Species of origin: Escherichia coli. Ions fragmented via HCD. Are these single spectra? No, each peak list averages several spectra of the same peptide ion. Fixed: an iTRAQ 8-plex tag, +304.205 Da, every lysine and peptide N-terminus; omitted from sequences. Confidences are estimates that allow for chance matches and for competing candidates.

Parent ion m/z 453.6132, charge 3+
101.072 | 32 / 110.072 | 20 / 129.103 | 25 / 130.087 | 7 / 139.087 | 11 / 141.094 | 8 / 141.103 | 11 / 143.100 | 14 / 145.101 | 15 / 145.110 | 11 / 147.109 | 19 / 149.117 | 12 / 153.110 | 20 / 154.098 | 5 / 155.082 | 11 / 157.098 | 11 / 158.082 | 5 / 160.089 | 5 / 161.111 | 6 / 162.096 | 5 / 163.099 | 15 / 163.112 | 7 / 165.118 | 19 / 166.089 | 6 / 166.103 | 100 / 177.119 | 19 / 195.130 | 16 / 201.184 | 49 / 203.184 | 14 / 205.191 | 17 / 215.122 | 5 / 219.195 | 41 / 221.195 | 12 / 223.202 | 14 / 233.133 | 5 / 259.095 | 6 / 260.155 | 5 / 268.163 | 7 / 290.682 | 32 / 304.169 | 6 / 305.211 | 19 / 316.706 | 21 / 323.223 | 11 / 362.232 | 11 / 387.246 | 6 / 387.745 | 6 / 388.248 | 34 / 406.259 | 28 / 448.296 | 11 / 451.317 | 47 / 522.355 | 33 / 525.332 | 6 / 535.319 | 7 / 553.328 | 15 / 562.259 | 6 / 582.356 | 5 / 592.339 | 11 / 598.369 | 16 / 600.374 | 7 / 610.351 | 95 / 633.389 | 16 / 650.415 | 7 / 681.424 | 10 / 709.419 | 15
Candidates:
  TFGVQAK [very high]
Formula: C48[13C]14H103N15[15N]2O16
Calculated monoisotopic mass: 1357.8179 Da
Source protein: Adenosine deaminase (add, P22333)
Location: 129-135
Protein's organism: Escherichia coli
Peak assignments:
101.072 Imm-Q
304.169 int(FGV)
305.211 cleaved tag
406.259 b1
451.317 y1
522.355 y2
525.332 a2
535.319 b2-H2O
553.328 b2
582.356 a3
592.339 b3-H2O
610.351 b3
633.389 y3-NH3
650.415 y3
681.424 a4
709.419 b4